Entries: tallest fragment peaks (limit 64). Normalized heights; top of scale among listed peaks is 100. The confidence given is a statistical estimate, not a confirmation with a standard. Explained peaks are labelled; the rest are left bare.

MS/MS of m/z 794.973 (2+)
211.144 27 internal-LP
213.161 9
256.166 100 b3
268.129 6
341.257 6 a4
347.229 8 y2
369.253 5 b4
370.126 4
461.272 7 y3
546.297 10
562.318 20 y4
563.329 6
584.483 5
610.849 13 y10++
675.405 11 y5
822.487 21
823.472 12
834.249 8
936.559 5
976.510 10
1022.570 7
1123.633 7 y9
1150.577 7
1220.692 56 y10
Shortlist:
  AAILPTSIFLTNK[+72.0211]K (moderate)
Measured neutral mass: 1587.931 Da

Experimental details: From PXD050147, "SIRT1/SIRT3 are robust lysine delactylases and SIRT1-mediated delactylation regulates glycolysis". Derived from Homo sapiens. Digestion was done with trypsin. Tandem mass spectra were obtained on Q Exactive HF by means of HCD fragmentation.